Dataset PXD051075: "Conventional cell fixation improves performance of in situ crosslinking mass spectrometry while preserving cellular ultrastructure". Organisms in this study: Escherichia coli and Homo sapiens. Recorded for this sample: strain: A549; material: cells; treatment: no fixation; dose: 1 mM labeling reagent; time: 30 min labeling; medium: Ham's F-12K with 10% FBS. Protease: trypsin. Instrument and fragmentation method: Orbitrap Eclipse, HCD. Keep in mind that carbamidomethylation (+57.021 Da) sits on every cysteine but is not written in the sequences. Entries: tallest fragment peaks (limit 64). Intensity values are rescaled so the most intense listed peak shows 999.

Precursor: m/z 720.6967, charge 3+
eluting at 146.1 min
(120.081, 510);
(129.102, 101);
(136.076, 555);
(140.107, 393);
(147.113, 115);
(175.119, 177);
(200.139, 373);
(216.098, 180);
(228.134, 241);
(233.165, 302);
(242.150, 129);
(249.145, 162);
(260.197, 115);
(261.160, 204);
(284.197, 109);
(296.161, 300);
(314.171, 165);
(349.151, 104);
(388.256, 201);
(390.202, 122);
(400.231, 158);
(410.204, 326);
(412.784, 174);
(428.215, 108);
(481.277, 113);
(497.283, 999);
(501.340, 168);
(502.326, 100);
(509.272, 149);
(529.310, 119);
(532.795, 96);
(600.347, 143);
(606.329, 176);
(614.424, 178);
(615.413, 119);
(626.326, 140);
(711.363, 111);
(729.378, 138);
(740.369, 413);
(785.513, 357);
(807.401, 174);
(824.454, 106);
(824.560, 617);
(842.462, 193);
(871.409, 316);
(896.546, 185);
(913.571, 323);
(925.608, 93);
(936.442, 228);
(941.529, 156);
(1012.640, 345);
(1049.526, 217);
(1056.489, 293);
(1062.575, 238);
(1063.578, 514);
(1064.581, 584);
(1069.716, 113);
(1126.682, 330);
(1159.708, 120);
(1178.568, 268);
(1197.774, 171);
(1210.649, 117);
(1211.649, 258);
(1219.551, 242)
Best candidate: DATSK(+56.03)VALVYGQMNEPPGAR
P(correct): 0.85
Alternatives: another sequence or form - 0.15
PTMs: propionylation on K5
Precursor mass error: +0.1 ppm
Backbone bonds with an ion: 10 of 19
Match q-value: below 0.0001
Protein: ATP synthase F(1) complex subunit beta, mitochondrial (ATP5F1B, P06576)
Precursor neutral mass: 2159.068 Da
Order not shown by the fragments: D1-A7, G11-Q12, P17-A19
Fragment assignments: y5 at 497.283; immonium Y at 136.076; y7 at 740.369; y8 at 871.409; y10 at 1056.489; y11 at 1219.551; b8 at 842.462; y1 at 175.119; y5^2 at 249.145; y4 at 400.231; b9 at 941.529; y6 at 626.326; b7 at 729.378; b7-H2O at 711.363; internal VAL at 284.197; b8-H2O at 824.454; internal YGQ at 349.151